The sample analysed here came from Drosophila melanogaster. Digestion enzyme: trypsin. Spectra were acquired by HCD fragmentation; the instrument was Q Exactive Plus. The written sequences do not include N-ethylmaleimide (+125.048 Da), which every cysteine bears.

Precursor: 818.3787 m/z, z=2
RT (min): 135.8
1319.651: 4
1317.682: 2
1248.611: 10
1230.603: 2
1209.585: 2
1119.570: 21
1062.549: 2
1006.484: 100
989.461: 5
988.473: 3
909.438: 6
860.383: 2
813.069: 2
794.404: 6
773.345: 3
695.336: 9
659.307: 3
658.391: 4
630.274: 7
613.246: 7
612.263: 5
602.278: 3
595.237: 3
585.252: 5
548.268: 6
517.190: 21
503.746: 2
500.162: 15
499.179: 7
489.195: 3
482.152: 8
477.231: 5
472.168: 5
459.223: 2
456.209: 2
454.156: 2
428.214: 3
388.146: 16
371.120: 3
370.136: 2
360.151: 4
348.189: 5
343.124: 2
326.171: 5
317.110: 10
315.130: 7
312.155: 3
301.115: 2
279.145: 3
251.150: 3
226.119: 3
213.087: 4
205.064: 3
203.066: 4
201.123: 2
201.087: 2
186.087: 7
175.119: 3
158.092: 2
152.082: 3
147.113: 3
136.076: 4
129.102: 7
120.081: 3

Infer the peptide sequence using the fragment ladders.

Precursor record: m/z 818.3787 | charge 2+ | neutral mass 1634.743 Da.

Starting from water plus a proton (19.018), the y series reads from the C-terminus:
y1 147.113: +128.095 = K
y3 348.189: +201.076 = a gap that may be N + S (this step gives no order)
y4 477.231: +129.042 = E
y5 548.268: +71.037 = A
y6 695.336: +147.068 = F
y7 794.404: +99.068 = V
y8 909.438: +115.034 = D
y9 1006.484: +97.046 = P
y10 1119.570: +113.086 = L/I
y11 1248.611: +129.041 = E
y12 1319.651: +71.040 = A
MH+ minus the last y ion: 316.10 = a gap, left open

Reading the b ions from the N-terminus, with a proton (1.007) as the start:
b2 203.066: +202.059 = a gap that may be A + M, or D + S (this step gives no order)
b3 317.110: +114.044 = N
b4 388.146: +71.036 = A
b5 517.190: +129.044 = E
b6 630.274: +113.084 = L/I

Together the steps give [gap 202.059]NAELPDVFAE[gap 201.076]K, with each open stretch written as its mass. Read L as L or I.

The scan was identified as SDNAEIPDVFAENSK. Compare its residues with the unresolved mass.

202.059 Da is SD, whose residues add up to 202.059.
201.076 Da is NS, whose residues add up to 201.075.
The whole peptide comes to 1634.742 Da, against 1634.743 measured.

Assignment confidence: 0.99
Fragment ions:
immonium F: 120.081
y1-H2O: 129.102
y1: 147.113
int NA-CO: 158.092
int NA: 186.087
int AE: 201.087
b2: 203.066
int PD: 213.087
int DNA: 301.115
int PDV: 312.155
int NAE: 315.130
b3: 317.110
int IPD: 326.171
y3: 348.189
a4: 360.151
b4-H2O: 370.136
b4-NH3: 371.120
b4: 388.146
int NAEI: 428.214
y4-H2O: 459.223
y4: 477.231
a5: 489.195
b5-H2O: 499.179
b5-NH3: 500.162
y9++: 503.746
b5: 517.190
y5: 548.268
a6: 602.278
b6-H2O: 612.263
b6-NH3: 613.246
b6: 630.274
int PDVFAE: 659.307
y6: 695.336
y7: 794.404
y8: 909.438
y9-H2O: 988.473
y9-NH3: 989.461
y9: 1006.484
y10: 1119.570
y11-H2O: 1230.603
y11: 1248.611
y12: 1319.651